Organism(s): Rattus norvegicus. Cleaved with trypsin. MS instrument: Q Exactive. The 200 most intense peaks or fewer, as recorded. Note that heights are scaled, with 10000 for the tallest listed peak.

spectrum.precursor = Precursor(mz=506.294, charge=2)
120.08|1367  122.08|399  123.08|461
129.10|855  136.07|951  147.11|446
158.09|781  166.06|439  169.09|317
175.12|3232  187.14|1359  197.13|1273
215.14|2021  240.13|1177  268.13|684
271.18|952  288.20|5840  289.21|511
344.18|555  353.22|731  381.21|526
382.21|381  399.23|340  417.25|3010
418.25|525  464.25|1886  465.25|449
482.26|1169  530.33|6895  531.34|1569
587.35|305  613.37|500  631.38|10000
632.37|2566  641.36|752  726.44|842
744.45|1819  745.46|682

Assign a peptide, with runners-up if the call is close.
[Gln->pyro-Glu]-QGVLTLEIR
Confidence in the match: firm

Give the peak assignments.
- y(5), 631.38
- y(4), 530.33
- y(2), 288.20
- y(1), 175.12
- y(3), 417.25
- internal LT, 215.14
- b(5)-H2O, 464.25
- y(6), 744.45
- internal LT-CO, 187.14
- internal LT-H2O, 197.13
- a(3), 240.13
- b(5), 482.26
- y(2)-NH3, 271.18
- y(6)-H2O, 726.44
- y(1)-NH3, 158.09
- a(4), 353.22
- b(3), 268.13
- y(6) isotope, 745.46
- internal TLE, 344.18
- b(4), 381.21
- y(3) isotope, 418.25
- y(2) isotope, 289.21
- y(5)-H2O, 613.37
- b(5)-H2O isotope, 465.25
- y(3)-H2O, 399.23